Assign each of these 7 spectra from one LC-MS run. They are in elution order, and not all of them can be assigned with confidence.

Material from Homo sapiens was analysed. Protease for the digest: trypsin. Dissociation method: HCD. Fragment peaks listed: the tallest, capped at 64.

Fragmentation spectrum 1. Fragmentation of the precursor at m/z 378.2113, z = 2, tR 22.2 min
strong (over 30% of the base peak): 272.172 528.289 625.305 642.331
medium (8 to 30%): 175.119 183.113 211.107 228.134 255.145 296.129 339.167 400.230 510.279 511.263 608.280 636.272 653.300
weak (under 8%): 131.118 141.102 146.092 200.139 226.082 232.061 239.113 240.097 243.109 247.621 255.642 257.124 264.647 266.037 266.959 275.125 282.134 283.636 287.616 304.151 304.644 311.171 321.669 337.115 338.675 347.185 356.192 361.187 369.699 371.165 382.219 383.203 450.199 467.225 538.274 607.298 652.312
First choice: LNQQPR (99%)
Formula: C31H54N12O10; Intensity explained: 76%
Peak assignments: y1 175.119 | a2 200.139 | b2-NH3 211.107 | b2 228.134 | internal NQ 243.109 | y2-NH3 255.145 | internal QQ 257.124 | y4(2+) 264.647 | y2 272.172 | y5(2+) 321.669 | b3-NH3 339.167 | b3 356.192 | precursor-NH3(2+) 369.699 | internal NQQ 371.165 | y3-H2O 382.219 | y3-NH3 383.203 | y3 400.230 | b4-NH3 467.225 | y4-H2O 510.279 | y4-NH3 511.263 | y4 528.289 | y5-NH3 625.305 | y5 642.331

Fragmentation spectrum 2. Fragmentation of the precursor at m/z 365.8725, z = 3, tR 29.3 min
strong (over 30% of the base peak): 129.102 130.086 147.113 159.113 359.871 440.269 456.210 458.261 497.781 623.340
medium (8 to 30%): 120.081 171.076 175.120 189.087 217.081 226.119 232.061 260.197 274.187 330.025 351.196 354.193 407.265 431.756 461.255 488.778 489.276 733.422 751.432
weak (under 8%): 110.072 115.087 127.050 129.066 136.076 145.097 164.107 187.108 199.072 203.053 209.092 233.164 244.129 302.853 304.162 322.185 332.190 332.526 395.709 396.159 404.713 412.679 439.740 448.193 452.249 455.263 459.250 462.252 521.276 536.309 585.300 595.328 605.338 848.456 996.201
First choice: TDKKSEFLK (99%)
Formula: C49H82N12O16; Intensity explained: 55%; Source protein: Vasculin (GPBP1, Q86WP2)
Peak assignments: immonium F 120.081 | y1-H2O 129.102 | y1-NH3 130.086 | y1 147.113 | a2 189.087 | b2-H2O 199.072 | b2 217.081 | internal DK 244.129 | y2 260.197 | y8(3+) 332.190 | y8(3+) isotope 332.526 | precursor-H2O(3+) 359.871 | y3 407.265 | y7-NH3(2+) 431.756 | y7(2+) 440.269 | b4-H2O 455.263 | y8-H2O(2+) 488.778 | y8(2+) 497.781 | y4 536.309 | y5 623.340 | y6-H2O 733.422 | y6 751.432

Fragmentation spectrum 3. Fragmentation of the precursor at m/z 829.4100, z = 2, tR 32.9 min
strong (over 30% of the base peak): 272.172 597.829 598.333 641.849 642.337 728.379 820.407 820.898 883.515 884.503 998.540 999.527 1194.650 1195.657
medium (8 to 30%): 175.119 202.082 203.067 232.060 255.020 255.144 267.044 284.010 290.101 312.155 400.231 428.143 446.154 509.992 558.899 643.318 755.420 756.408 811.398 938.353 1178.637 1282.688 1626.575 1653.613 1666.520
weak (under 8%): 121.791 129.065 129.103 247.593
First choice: SN(+0.98)SSSPVDKLNQQPR (99%)
Formula: C67H112N22O27; Intensity explained: 68%; Source protein: Vasculin (GPBP1, Q86WP2)
Peak assignments: y1 175.119 | b2 203.067 | y2-NH3 255.144 | y2 272.172 | b3 290.101 | internal PVD 312.155 | y3 400.231 | b5-H2O 446.154 | y10(2+) 597.829 | y10(2+) isotope 598.333 | y5 642.337 | y13(2+) 728.379 | y6 755.420 | precursor-H2O(2+) 820.407 | precursor-NH3(2+) 820.898 | y7 883.515 | y8 998.540 | y10 1194.650 | y10 isotope 1195.657

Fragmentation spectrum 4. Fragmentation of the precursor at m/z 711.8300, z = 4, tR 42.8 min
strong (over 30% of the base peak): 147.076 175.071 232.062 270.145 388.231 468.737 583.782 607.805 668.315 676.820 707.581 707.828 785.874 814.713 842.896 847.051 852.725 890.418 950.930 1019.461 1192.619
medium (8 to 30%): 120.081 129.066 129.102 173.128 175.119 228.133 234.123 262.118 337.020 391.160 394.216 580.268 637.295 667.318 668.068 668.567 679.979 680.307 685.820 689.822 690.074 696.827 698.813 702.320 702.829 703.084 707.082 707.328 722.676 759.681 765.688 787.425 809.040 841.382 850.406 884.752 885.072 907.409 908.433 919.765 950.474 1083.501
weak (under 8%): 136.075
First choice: SSLN(+0.98)FEKHSENFAWTENRYDVNR (55%) or SSLNFEKHSENFAWTENRYDVNR at M+1 (45%)
Deamidation and a 13C precursor both add about 1 Da.
Source protein: Vasculin (GPBP1, Q86WP2)
Peak assignments for the first candidate: immonium F 120.081 | immonium Y 136.075 | a2 147.076 | b2 175.071 | y1 175.119 | internal NF-CO 234.123 | internal NF 262.118 | b3-H2O 270.145 | y3 388.231 | internal ENF 391.160 | y7(2+) 468.737 | y9(2+) 583.782 | y21(4+) 668.315 | y21(4+) isotope 668.567 | y10(2+) 676.820 | y16(3+) 679.979 | y22(4+) 690.074 | b12-H2O(2+) 702.320 | precursor-H2O(4+) 707.328 | precursor-NH3(4+) 707.581 | precursor-NH3(4+) isotope 707.828 | y17(3+) 722.676 | y18(3+) 765.688 | y12(2+) 785.874 | y19(3+) 814.713 | y13(2+) 842.896 | b21(3+) 852.725 | y14(2+) 907.409 | y22(3+) 919.765 | y15(2+) 950.930 | y16(2+) 1019.461 | y17(2+) 1083.501

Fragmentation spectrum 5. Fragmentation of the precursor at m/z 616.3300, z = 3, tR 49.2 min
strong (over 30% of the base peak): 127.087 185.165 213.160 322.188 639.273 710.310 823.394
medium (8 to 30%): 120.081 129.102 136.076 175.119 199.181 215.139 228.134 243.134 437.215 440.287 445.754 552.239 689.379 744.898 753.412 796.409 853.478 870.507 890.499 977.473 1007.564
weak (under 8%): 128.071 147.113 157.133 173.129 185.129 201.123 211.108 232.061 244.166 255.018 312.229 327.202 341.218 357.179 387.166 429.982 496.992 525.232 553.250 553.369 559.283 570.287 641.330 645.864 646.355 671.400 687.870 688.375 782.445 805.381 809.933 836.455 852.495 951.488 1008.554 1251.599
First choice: LVVQIDNAK(+43.01)LASDDFR (98%)
Formula: C80H131N23O27; Intensity explained: 62%; Source protein: Keratin, type I cuticular Ha3-I (KRT33A, O76009)
Peak assignments: immonium F 120.081 | internal LA-CO 157.133 | y1 175.119 | internal LA 185.129 | a2 185.165 | b2 213.160 | internal VQ 228.134 | b3 312.229 | y2 322.188 | internal VVQ 327.202 | internal VQI 341.218 | internal QID 357.179 | y3 437.215 | b4 440.287 | y4 552.239 | b5 553.369 | y5 639.273 | y6 710.310 | b7 782.445 | y7-H2O 805.381 | y7 823.394 | b8-NH3 836.455 | b8 853.478 | y8-NH3 977.473

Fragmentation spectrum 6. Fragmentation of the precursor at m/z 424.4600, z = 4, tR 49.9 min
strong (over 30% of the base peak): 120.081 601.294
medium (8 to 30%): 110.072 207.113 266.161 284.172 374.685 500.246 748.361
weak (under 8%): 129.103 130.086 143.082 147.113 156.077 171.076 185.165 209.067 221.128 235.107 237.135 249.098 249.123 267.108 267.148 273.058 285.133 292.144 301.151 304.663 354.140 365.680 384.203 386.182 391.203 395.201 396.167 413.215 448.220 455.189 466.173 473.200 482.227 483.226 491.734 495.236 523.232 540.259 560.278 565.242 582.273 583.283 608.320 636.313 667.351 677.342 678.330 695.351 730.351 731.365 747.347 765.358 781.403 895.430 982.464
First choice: N(+0.98)TFHVISFFTSEHK (95%)
Formula: C79H111N19O23; Intensity explained: 82%; Source protein: X-linked retinitis pigmentosa GTPase regulator (RPGR, Q92834)
Peak assignments: immonium H 110.072 | immonium F 120.081 | y1-H2O 129.103 | y1-NH3 130.086 | y1 147.113 | y3(2+) 207.113 | internal TF-CO 221.128 | internal SF 235.107 | internal HV 237.135 | internal EH-H2O 249.098 | internal TF 249.123 | y2-H2O 266.161 | internal EH 267.108 | y2-NH3 267.148 | y2 284.172 | internal FH 285.133 | y5-H2O(2+) 292.144 | y5(2+) 301.151 | internal SEH 354.140 | y6-H2O(2+) 365.680 | y6(2+) 374.685 | internal FHV 384.203 | internal TFH 386.182 | y3-H2O 395.201 | y3 413.215 | y7(2+) 448.220 | internal TSEH 455.189 | internal SFFT 483.226 | y8(2+) 491.734 | y4 500.246 | y5-H2O 583.283 | y5 601.294 | b6-H2O 695.351 | y6-H2O 730.351 | y12-NH3(2+) 731.365 | y6 748.361 | y7 895.430 | y8 982.464

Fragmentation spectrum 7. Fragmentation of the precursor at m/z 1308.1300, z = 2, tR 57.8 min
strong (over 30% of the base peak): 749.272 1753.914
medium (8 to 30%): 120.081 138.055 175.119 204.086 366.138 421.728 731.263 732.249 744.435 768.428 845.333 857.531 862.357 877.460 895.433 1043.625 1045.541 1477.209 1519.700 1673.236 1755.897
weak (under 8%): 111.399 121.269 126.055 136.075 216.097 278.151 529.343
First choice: NFDENEIPQENGNASVISQQIIR (90%)
Formula: C110H175N33O41; Intensity explained: 66%; Source protein: Vasculin (GPBP1, Q86WP2)
Peak assignments: immonium F 120.081 | y1 175.119 | internal SQ 216.097 | y4 529.343 | b6-H2O 731.263 | b6-NH3 732.249 | y6 744.435 | b6 749.272 | b7-NH3 845.333 | b7 862.357 | y16(2+) 877.460 | y9 1043.625 | y16 1753.914